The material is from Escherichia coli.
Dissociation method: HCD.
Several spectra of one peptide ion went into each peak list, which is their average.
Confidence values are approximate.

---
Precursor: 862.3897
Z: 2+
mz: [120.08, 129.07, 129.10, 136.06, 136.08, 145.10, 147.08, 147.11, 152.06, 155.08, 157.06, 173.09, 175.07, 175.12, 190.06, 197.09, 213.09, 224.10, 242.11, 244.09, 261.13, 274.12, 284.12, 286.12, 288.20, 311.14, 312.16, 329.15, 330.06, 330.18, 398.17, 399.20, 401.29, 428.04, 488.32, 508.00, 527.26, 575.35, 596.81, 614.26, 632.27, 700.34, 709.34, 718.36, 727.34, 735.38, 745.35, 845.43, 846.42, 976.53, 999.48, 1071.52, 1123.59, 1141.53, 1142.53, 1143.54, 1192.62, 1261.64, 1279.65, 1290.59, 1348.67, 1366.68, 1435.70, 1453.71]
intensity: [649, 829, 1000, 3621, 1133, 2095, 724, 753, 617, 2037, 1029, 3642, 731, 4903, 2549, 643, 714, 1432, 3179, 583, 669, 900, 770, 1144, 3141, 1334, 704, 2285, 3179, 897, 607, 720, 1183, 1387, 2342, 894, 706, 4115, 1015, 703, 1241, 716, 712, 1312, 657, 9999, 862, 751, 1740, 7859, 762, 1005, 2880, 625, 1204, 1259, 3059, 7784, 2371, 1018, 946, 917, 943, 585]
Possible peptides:
  ATSSSS(+79.97)FLQC(+57.02)SSIIR (0.98)
Calculated mass: 1722.7648 Da
Share of listed intensity explained: 58%
Bonds covered: 10 of 14
Protein match: Oxygen-insensitive NADPH nitroreductase (nfsA, P17117)
Location: 36-50
Assignments:
imm(F): 120.08
a2: 145.10
internal SS-CO: 147.08
b2-H2O: 155.08
internal SS-H2O: 157.06
b2: 173.09
internal SS: 175.07
y1: 175.12
b3-H2O: 242.11
y2: 288.20
b4-H2O: 329.15
y3: 401.29
y4: 488.32
y5: 575.35
y10-H3PO4++: 596.81
y6-NH3: 718.36
y6: 735.38
y7-H2O: 845.43
y7-NH3: 846.42
y8: 976.53
y9: 1123.59
y10-H3PO4: 1192.62
y11-H3PO4: 1279.65
y10: 1290.59
y12-H3PO4: 1366.68
y13-H3PO4: 1453.71